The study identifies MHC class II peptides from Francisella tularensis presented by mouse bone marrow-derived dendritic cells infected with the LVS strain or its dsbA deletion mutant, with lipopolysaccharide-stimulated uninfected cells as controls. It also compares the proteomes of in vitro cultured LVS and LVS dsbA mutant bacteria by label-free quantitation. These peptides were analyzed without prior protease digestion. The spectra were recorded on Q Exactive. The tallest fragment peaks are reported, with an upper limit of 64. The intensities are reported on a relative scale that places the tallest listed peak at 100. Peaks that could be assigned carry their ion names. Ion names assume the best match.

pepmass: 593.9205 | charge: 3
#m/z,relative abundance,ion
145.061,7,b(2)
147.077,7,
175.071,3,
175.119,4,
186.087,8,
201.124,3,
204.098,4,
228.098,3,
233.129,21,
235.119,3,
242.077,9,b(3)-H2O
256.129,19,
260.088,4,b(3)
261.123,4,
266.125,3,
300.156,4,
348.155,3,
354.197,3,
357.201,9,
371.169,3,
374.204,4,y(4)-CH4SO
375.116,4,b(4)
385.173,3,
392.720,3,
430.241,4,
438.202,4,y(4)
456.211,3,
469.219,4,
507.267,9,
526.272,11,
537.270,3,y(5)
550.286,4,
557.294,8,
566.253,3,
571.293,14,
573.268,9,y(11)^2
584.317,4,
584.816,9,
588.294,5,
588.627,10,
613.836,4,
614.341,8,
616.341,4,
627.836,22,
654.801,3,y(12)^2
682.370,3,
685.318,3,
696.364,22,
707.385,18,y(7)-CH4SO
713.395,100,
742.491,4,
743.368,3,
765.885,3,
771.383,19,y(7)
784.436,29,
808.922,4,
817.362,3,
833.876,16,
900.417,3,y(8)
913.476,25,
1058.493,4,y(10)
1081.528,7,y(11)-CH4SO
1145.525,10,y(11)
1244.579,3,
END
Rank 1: GSDDPYSSAEPHVSGM(ox)K
Est. probability: 0.90
Mods: oxidation on M16; Monoisotopic mass: 1778.7417 Da; Precursor error: -1.2 ppm; Explained intensity: 19%; Bonds covered: 10 of 16; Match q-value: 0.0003; From protein: Transcription intermediary factor 1-beta (Trim28, Q62318); Residues: 453-469; Protein's organism: Mus musculus; Measured neutral mass: 1778.740 Da; Order not fixed by the main ion series: G1-S2, S8-A9, P11-H12, S14-K17